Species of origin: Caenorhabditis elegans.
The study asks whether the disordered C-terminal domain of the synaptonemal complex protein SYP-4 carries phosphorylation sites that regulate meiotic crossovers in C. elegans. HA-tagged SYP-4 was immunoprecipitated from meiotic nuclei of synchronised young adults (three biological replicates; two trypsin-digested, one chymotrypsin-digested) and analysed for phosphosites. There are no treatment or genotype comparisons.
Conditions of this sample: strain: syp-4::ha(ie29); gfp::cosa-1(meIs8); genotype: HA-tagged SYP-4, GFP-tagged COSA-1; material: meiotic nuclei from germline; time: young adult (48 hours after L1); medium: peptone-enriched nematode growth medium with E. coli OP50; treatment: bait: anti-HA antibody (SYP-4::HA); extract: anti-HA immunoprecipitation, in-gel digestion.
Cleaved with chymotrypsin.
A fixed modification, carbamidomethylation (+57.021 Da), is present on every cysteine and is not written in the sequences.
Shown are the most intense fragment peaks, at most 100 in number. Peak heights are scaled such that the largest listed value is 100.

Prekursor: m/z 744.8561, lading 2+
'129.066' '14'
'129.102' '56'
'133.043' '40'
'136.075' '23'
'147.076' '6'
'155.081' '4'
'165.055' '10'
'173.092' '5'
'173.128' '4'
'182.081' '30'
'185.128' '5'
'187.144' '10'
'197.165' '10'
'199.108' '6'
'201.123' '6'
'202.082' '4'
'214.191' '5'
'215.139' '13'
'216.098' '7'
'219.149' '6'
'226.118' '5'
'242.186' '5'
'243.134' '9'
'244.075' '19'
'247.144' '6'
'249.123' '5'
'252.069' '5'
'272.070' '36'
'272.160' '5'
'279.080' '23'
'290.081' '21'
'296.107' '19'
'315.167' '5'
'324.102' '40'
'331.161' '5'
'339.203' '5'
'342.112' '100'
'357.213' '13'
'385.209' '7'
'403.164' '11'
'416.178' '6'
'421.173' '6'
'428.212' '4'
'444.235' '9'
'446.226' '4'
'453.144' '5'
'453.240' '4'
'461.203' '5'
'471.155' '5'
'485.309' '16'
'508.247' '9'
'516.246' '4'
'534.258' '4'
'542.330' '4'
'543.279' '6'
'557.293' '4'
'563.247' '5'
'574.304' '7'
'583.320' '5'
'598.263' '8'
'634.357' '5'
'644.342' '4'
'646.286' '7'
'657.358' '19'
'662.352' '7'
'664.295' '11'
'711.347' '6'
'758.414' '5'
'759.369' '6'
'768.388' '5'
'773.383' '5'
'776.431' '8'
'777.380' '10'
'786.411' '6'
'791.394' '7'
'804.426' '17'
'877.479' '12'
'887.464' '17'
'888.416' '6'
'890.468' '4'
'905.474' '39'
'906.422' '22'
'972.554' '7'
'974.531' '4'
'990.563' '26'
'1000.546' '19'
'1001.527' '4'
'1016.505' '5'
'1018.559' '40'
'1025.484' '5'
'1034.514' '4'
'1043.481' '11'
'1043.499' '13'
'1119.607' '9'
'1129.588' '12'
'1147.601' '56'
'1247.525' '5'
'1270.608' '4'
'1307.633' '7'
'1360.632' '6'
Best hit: KIDKGDFTLECY
Posterior probability: 99%
PTMs: only the fixed ones
Elemental formula: C66H101N15O22S
Error: +0.7 ppm
Intensity explained: 61%
Precursor neutral mass: 1487.698 Da
Cleavage: one end was not made by the enzyme
Residues whose order the peaks leave open: K1-I2
Peak labels: 182.081 -> y(1); 342.112 -> y(2); 471.155 -> y(3); 1247.525 -> y(10); 242.186 -> b(2); 357.213 -> b(3); 485.309 -> b(4); 542.330 -> b(5); 657.358 -> b(6); 804.426 -> b(7); 905.474 -> b(8); 453.240 -> b(8)^2; 1018.559 -> b(9); 1147.601 -> b(10); 574.304 -> b(10)^2; 1307.633 -> b(11); 324.102 -> y(2)-H2O; 453.144 -> y(3)-H2O; 339.203 -> b(3)-H2O; 786.411 -> b(7)-H2O; 887.464 -> b(8)-H2O; 444.235 -> b(8)-H2O^2; 1000.546 -> b(9)-H2O; 1001.527 -> b(9)-NH3; 1129.588 -> b(10)-H2O; 214.191 -> a(2); 776.431 -> a(7); 877.479 -> a(8); 990.563 -> a(9); 1119.607 -> a(10); 187.144 -> int TL-CO; 215.139 -> int TL; 243.134 -> int LE; 249.123 -> int FT; 272.070 -> int EC-H2O; 290.081 -> int EC; 403.164 -> int LEC; 416.178 -> int DKGD; 421.173 -> int GDFT; 133.043 -> Imm-C(cam); 136.075 -> Imm-Y